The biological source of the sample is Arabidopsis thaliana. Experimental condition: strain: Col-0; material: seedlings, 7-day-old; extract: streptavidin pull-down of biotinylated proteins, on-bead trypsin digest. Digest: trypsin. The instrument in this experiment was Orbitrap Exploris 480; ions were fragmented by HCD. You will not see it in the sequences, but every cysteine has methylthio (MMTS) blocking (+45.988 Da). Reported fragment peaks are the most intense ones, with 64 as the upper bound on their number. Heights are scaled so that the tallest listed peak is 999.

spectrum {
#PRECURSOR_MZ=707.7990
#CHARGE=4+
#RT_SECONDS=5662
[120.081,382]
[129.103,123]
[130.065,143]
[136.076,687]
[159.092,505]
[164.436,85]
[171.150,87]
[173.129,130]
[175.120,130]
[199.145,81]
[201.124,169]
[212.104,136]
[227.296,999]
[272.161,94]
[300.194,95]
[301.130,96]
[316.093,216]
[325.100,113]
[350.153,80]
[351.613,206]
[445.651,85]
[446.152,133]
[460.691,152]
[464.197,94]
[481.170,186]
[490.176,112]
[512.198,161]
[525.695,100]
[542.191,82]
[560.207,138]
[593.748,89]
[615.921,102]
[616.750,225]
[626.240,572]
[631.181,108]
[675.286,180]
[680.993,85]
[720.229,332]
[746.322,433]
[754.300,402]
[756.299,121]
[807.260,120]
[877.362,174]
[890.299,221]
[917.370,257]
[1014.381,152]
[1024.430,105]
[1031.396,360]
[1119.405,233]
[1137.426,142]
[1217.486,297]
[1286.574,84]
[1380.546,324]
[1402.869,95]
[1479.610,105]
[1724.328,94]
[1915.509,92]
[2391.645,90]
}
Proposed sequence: HCGM[+15.9949]GTASTAASIVVYWNYQNSTCR (75%); else H[+15.9949]CGMGTASTAASIVVYWNYQNSTCR (25%)
Source protein: Protease 1 (P15636)
Residues: 262-286
Species: Achromobacter lyticus
Assigned peaks for the first candidate:
136.076  Imm-Y
159.092  Imm-W
171.150  VV-28 internal
173.129  SI-28 internal
175.120  y1
199.145  VV internal
201.124  SI internal
272.161  ASI internal
300.194  SIV internal
301.130  WN internal
316.093  a3
325.100  b6(2+)
350.153  YW internal
351.613  b7-18(2+)
445.651  b9-18(2+)
464.197  YWN internal
481.170  b10-18(2+)
490.176  b10(2+)
512.198  y4
525.695  b11(2+)
560.207  b12-18(2+)
616.750  b13-18(2+)
626.240  y5
631.181  b6-18
675.286  b14(2+)
720.229  b7
754.300  y6
807.260  b8
890.299  b9-18
917.370  y7
1014.381  y8-17
1031.396  y8
1119.405  b12-18
1137.426  b12
1217.486  y9
1380.546  y10
1479.610  y11